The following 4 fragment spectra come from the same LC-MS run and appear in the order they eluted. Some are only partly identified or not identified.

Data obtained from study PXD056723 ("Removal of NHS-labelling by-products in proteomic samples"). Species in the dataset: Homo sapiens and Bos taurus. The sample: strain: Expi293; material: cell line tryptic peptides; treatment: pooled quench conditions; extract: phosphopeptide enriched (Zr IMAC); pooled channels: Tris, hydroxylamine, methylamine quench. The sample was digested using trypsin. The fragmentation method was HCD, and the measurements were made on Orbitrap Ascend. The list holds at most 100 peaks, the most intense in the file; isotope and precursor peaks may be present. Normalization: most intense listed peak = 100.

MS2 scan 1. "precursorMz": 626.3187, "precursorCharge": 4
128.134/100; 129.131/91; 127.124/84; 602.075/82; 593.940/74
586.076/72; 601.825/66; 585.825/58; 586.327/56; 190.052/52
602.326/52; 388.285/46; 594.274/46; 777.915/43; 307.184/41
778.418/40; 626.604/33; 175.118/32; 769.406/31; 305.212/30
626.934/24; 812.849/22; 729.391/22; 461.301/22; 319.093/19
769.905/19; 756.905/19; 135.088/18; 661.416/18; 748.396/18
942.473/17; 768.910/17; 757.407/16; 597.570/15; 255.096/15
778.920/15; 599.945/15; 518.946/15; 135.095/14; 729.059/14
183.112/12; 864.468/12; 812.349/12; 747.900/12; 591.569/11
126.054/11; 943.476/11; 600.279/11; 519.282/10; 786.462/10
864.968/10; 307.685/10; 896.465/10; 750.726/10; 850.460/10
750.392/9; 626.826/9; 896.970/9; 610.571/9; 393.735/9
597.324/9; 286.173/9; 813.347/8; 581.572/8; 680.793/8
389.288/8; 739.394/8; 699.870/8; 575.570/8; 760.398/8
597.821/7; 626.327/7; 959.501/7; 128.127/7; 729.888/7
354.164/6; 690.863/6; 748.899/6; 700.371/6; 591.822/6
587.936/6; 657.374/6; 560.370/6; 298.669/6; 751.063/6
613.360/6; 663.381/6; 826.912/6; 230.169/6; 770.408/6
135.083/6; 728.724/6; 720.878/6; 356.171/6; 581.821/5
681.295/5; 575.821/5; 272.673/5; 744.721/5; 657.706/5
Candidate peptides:
1) [+42.0106]-M[+15.9949]EVK[+304.2071]PPPGRPQPDS[+79.9663]GRRR, 99%
Precursor error: -7.6 ppm | Share of listed intensity explained: 46% | Residues whose order the peaks leave open: V3-K4, P5-D13, G15-R17
Matched peaks: [(127.12, "tag reporter"), (128.13, "tag reporter"), (128.13, "tag reporter"), (129.13, "tag reporter"), (175.12, "y1"), (190.05, "b1"), (255.10, "b2-CH4SO"), (272.67, "y4++"), (305.21, "intact tag"), (307.18, "y5-H3PO4++"), (307.69, "y5-H3PO4++ iso1"), (319.09, "b2"), (354.16, "b3-CH4SO"), (356.17, "y5++"), (601.83, "precursor-H3PO4++++"), (602.08, "precursor-H3PO4++++ iso1"), (602.33, "precursor-H3PO4++++ iso2"), (613.36, "y5-H3PO4"), (661.42, "internal EVK[+304.2071]"), (728.72, "y16+++"), (729.06, "y16+++ iso1"), (729.39, "y13-H3PO4++"), (729.89, "y13-H3PO4++ iso1"), (777.92, "y14-H3PO4++"), (778.42, "y14-H3PO4++ iso1"), (778.92, "y14-H3PO4++ iso2"), (786.46, "b4-CH4SO"), (850.46, "b4"), (896.47, "b13++"), (896.97, "b13++ iso1")]

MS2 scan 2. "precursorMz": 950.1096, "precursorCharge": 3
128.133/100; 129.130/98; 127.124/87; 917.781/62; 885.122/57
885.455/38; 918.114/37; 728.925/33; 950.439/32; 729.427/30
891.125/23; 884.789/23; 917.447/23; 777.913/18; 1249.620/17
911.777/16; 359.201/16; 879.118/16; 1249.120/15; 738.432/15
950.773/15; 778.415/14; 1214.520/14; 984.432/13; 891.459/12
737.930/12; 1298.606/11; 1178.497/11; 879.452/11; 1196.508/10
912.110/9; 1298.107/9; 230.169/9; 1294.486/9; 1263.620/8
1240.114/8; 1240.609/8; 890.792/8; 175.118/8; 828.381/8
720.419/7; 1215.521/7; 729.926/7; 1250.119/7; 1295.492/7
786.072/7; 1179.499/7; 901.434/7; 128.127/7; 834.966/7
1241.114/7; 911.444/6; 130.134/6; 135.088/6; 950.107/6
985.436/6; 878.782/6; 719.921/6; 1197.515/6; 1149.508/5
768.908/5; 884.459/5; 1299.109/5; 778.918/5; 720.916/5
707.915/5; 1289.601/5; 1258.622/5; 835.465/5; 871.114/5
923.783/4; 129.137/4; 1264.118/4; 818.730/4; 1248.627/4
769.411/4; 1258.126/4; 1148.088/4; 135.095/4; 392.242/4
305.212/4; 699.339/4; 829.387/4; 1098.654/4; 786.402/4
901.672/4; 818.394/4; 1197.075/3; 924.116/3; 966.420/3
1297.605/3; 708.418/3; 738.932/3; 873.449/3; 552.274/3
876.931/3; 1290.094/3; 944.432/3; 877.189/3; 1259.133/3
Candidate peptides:
1) [+304.2071]-SC[+57.0215]FESS[+79.9663]PDPELK[+304.2071]SRT[+79.9663]PSR, 85%
2) [+304.2071]-SC[+57.0215]FESS[+79.9663]PDPELK[+304.2071]S[+79.9663]RTPSR, 10%
The peaks do not settle the modification site.
Precursor error: -3.2 ppm | Share of listed intensity explained: 53% | Residues whose order the peaks leave open: S5-D8, P9-T15, P16-S17
Matched peaks (top candidate): [(127.12, "tag reporter"), (128.13, "tag reporter"), (128.13, "tag reporter"), (129.13, "tag reporter"), (129.14, "tag reporter"), (130.13, "tag reporter"), (175.12, "y1"), (305.21, "intact tag"), (359.20, "y3"), (392.24, "b1"), (552.27, "b2"), (699.34, "b3"), (728.93, "y10-H3PO4++"), (729.43, "y10-H3PO4++ iso1"), (729.93, "y10-H3PO4++ iso2"), (768.91, "y10-H2O++"), (769.41, "y10-H2O++ iso1"), (777.91, "y10++"), (778.42, "y10++ iso1"), (778.92, "y10++ iso2"), (828.38, "b4"), (829.39, "b4 iso1"), (834.97, "y12-H3PO4++"), (835.47, "y12-H3PO4++ iso1"), (917.45, "precursor-H3PO4+++"), (917.78, "precursor-H3PO4+++ iso1"), (918.11, "precursor-H3PO4+++ iso2"), (944.43, "precursor-NH3+++"), (950.11, "precursor+++"), (984.43, "b6-H3PO4"), (985.44, "b6-H3PO4 iso1"), (1196.51, "b8-H3PO4"), (1197.52, "b8-H3PO4 iso1"), (1294.49, "b8"), (1295.49, "b8 iso1")]

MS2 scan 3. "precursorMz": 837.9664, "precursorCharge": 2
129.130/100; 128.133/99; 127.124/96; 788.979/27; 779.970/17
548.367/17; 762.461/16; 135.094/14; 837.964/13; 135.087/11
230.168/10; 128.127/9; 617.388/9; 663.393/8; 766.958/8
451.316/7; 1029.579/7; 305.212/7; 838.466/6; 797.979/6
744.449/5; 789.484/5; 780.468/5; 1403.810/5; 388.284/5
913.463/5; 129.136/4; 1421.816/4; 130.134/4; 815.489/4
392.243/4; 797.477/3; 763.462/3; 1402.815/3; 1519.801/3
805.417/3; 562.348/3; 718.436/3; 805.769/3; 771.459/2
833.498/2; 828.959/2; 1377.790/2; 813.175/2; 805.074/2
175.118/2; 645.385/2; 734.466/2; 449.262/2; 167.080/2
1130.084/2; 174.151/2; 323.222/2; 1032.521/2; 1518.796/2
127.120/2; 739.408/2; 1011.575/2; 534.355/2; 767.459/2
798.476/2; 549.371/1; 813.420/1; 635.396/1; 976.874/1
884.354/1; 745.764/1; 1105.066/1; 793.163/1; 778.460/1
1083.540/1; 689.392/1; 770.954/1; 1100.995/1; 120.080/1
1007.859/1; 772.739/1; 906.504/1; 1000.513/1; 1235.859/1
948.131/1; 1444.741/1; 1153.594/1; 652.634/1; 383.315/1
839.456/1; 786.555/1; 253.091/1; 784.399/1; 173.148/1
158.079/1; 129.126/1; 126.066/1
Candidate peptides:
1) [+304.2071]-SGLTVPTS[+79.9663]PK[+304.2071], 80%
2) [+304.2071]-SGLTVPT[+79.9663]SPK[+304.2071], 15%
The peaks do not settle the modification site.
Matched peaks (top candidate): [(127.12, "tag reporter"), (127.12, "tag reporter"), (128.13, "tag reporter"), (128.13, "tag reporter"), (129.13, "tag reporter"), (129.13, "tag reporter"), (129.14, "tag reporter"), (130.13, "tag reporter"), (305.21, "intact tag"), (392.24, "b1"), (449.26, "b2"), (451.32, "y1"), (534.36, "a3"), (548.37, "y2"), (549.37, "y2 iso1"), (562.35, "b3"), (617.39, "y3-H3PO4"), (635.40, "a4"), (645.39, "b4-H2O"), (663.39, "b4"), (718.44, "y4-H3PO4"), (734.47, "a5"), (744.45, "b5-H2O"), (762.46, "b5"), (763.46, "b5 iso1"), (788.98, "precursor-H3PO4++"), (789.48, "precursor-H3PO4++ iso1"), (815.49, "y5-H3PO4"), (828.96, "precursor-H2O++"), (837.96, "precursor++"), (838.47, "precursor++ iso1"), (913.46, "y5"), (1029.58, "b8-H3PO4")]

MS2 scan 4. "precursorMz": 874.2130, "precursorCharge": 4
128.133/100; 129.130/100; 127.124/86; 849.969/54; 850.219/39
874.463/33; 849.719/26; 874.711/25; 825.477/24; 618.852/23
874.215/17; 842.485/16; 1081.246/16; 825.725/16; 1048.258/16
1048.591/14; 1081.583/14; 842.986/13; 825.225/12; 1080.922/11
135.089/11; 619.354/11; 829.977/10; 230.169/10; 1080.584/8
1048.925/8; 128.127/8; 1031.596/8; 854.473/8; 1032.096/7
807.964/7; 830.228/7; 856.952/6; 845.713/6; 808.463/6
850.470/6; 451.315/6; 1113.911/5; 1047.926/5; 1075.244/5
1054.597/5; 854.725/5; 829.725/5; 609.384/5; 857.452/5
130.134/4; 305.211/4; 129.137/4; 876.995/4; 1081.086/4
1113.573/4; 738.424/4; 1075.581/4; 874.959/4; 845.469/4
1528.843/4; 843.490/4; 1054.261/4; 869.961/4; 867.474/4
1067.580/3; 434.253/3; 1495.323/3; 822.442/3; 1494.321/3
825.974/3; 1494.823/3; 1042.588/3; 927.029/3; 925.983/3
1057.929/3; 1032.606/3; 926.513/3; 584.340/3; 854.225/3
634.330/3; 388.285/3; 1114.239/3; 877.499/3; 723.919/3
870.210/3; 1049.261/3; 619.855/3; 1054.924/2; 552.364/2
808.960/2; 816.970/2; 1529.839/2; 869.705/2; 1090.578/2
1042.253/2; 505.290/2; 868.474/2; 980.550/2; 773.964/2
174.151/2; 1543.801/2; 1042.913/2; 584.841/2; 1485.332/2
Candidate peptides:
1) [+304.2071]-EAETK[+304.2071]S[+79.9663]PLVS[+79.9663]PSK[+304.2071]SLEEGTK[+304.2071], 85%
2) [+304.2071]-EAETK[+304.2071]S[+79.9663]PLVSPS[+79.9663]K[+304.2071]SLEEGTK[+304.2071], 15%
The peaks do not settle the modification site.
Precursor error: -8.1 ppm | Share of listed intensity explained: 69% | Residues whose order the peaks leave open: T4-K5, P7-V9, P11-K13
Matched peaks (top candidate): [(127.12, "tag reporter"), (128.13, "tag reporter"), (128.13, "tag reporter"), (129.13, "tag reporter"), (129.14, "tag reporter"), (130.13, "tag reporter"), (305.21, "intact tag"), (434.25, "b1"), (451.32, "y1"), (505.29, "b2"), (552.36, "y2"), (584.34, "b5++"), (584.84, "b5++ iso1"), (609.38, "y3"), (618.85, "b6-H3PO4++"), (619.35, "b6-H3PO4++ iso1"), (619.86, "b6-H3PO4++ iso2"), (634.33, "b3"), (723.92, "b8-H3PO4++"), (738.42, "y4"), (822.44, "b9++"), (842.49, "y10++"), (842.99, "y10++ iso1"), (843.49, "y10++ iso2"), (849.72, "precursor-H3PO4++++"), (849.97, "precursor-H3PO4++++ iso1"), (850.22, "precursor-H3PO4++++ iso2"), (850.47, "precursor-H3PO4++++ iso3"), (856.95, "b10-H3PO4++"), (857.45, "b10-H3PO4++ iso1"), (867.47, "y5"), (868.47, "y5 iso1"), (869.71, "precursor-H2O++++"), (869.96, "precursor-NH3++++"), (870.21, "precursor-NH3++++ iso1"), (874.22, "precursor++++"), (874.46, "precursor++++ iso1"), (874.71, "precursor++++ iso2"), (874.96, "precursor++++ iso3"), (877.00, "y11-H3PO4++"), (877.50, "y11-H3PO4++ iso1"), (925.98, "y11++"), (980.55, "y6"), (1031.60, "y14-H3PO4++"), (1032.10, "y14-H3PO4++ iso1"), (1032.61, "y14-H3PO4++ iso2"), (1067.58, "y7"), (1080.58, "y14++"), (1081.09, "y14++ iso1")]